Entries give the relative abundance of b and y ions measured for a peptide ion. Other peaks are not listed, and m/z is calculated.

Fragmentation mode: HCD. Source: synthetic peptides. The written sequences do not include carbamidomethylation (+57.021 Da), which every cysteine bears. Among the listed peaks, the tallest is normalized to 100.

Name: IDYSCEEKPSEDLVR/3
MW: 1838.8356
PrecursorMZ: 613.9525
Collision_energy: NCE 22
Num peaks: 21
175.119 1 y1
229.118 24 b2
387.271 1 y3
392.182 3 b3
408.217 5 y7 2+
472.264 2 y8 2+
479.214 2 b4
536.785 3 y9 2+
601.307 3 y10 2+
639.244 1 b5
681.322 14 y11 2+
718.373 1 y6
724.838 31 y12 2+
727.293 1 b12 2+
768.287 1 b6
806.370 100 y13 2+
815.426 6 y7
863.883 72 y14 2+
897.329 2 b7
943.521 1 y8
1025.424 1 b8

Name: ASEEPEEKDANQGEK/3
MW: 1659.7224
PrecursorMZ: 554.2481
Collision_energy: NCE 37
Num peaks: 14
147.113 25 y1
159.076 26 b2
276.155 8 y2
333.177 11 y3
461.235 9 y4
509.744 14 y9 2+
574.265 11 y10 2+
575.278 12 y5
622.791 100 y11 2+
646.315 12 y6
761.342 37 y7
795.350 13 y14 2+
889.437 18 y8
1244.575 20 y11

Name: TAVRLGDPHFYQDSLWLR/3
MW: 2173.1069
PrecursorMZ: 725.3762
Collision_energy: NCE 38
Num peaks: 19
173.092 4 b2
175.119 16 y1
271.176 3 b5 2+
288.203 1 y2
428.262 5 b4
547.791 1 b10 2+
587.366 2 y4
598.367 3 b6
674.398 22 y5
682.841 7 y10 2+
713.394 100 b7
731.367 3 y11 2+
789.425 8 y6
810.447 9 b8
917.484 11 y7
947.506 3 b9
1080.547 25 y8
1227.616 27 y9
1364.675 1 y10

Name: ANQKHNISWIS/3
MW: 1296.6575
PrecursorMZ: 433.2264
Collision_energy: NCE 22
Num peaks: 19
106.050 49 y1
110.071 1 Imm-H
186.087 2 b2
219.134 5 y2
314.146 2 b3
347.175 2 b6 2+
403.717 6 b7 2+
405.213 5 y3
447.233 10 b8 2+
492.245 3 y4
540.273 100 b9 2+
556.796 1 y9 2+
579.300 4 b5
596.815 27 b10 2+
605.329 25 y5
693.343 2 b6
806.427 5 b7
893.459 4 b8
1079.538 3 b9

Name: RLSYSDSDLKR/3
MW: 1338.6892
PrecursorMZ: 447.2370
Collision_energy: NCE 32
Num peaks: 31
152.111 1 y2 2+
175.119 64 y1
179.116 1 b3 2+
208.653 80 y3 2+
260.648 1 b4 2+
266.166 21 y4 2+
270.192 21 b2
303.214 69 y2
304.164 4 b5 2+
309.682 85 y5 2+
357.224 100 b3
361.677 1 b6 2+
367.196 13 y6 2+
405.193 1 b7 2+
410.712 10 y7 2+
416.298 90 y3
520.288 78 b4
531.325 55 y4
535.759 1 y9 2+
592.301 3 y10 2+
607.320 29 b5
618.357 61 y5
722.347 72 b6
733.384 35 y6
809.379 5 b7
820.416 18 y7
924.406 25 b8
983.479 1 y8
1037.490 1 b9
1070.511 1 y9
1183.595 1 y10

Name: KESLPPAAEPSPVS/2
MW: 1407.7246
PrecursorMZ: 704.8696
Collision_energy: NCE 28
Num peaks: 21
205.118 3 y2
258.145 14 b2
302.171 100 y3
345.177 4 b3
389.203 6 y4
458.261 57 b4
462.245 4 b9 2+
486.256 43 y5
510.772 10 b10 2+
554.288 5 b11 2+
555.314 12 b5
602.814 18 b12 2+
615.298 9 y6
652.348 14 b13 2+
723.404 12 b7
794.441 25 b8
854.425 13 y9
923.483 66 b9
951.478 76 y10
1020.536 3 b10
1107.568 70 b11

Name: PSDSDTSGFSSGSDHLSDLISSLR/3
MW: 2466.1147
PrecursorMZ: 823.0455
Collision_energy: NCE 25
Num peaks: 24
175.119 33 y1
185.092 69 b2
300.119 45 b3
387.151 36 b4
462.267 31 y4
502.178 74 b5
570.822 32 y10 2+
603.226 18 b6
628.336 20 y11 2+
671.852 12 y12 2+
688.435 29 y6
732.779 48 b15 2+
743.878 34 y14 2+
787.394 69 y15 2+
789.321 41 b16 2+
860.929 29 y16 2+
889.439 94 y17 2+
890.494 86 y8
932.955 70 y18 2+
983.479 100 y19 2+
1003.578 30 y9
1040.993 58 y20 2+
1142.022 78 y22 2+
1185.538 76 y23 2+

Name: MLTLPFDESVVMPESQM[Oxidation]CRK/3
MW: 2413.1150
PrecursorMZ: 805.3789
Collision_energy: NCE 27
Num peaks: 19
147.113 2 y1
245.132 16 b2
346.180 22 b3
459.264 3 b4
526.237 3 y8 2+
734.341 3 y12 2+
798.863 5 y13 2+
825.371 2 y6
856.376 5 y14 2+
929.910 6 y15 2+
947.454 8 b8
978.437 100 y16 2+
1034.979 9 y17 2+
1051.466 20 y8
1085.502 29 y18 2+
1133.555 2 b10
1142.045 3 y19 2+
1182.506 10 y9
1281.575 5 y10